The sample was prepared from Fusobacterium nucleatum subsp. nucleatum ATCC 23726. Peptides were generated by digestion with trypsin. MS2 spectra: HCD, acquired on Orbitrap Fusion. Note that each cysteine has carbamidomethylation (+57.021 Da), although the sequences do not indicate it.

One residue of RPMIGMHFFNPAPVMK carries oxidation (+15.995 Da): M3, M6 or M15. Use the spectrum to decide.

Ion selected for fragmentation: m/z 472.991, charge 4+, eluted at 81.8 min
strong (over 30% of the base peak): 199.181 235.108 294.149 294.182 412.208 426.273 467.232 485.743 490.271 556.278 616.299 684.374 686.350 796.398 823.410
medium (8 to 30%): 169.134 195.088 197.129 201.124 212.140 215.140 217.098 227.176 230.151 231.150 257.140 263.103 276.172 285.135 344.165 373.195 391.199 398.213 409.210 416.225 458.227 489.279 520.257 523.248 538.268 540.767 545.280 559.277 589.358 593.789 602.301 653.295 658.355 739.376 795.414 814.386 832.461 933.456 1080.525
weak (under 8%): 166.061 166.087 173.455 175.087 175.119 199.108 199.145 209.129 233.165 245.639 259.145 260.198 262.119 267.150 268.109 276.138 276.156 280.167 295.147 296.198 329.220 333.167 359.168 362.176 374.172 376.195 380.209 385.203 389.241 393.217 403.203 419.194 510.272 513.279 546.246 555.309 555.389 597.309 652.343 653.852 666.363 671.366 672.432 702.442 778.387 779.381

The modification must be on M15, not on M6, to fit b7++ at 412.208, b12+++ at 467.232 and b6 at 686.350. The site that agrees with b7++ at 412.208, b12+++ at 467.232 and b6 at 686.350 is M15 and not M3. The site of modification is M15; the peptide is RPMIGMHFFNPAPVM[+15.9949]K.

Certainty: confident, 99%
Matched peaks: y2-CH4SO 230.151; y4++ 245.639; y2-H2O 276.138; y2 294.149; y3-CH4SO 329.220; PVM[+15.9949] internal 344.165; y3-NH3 376.195; b3 385.203; y3 393.217; b7-H2O++ 403.203; b7++ 412.208; y4-CH4SO 426.273; b12+++ 467.232; b8++ 485.743; y4 490.271; HFFN internal 546.246; b5 555.309; b9++ 559.277; y10-NH3++ 593.789; y10++ 602.301; b10++ 616.299; y6 658.355; b6 686.350; a7 795.414; b7 823.410
Apparently also in the isolation window: DFKFDFK (2+), giving b2 263.103; y2 294.182; b3 391.199; y3 409.210; b4 538.268; y4 556.278; b5 653.295; y5 684.374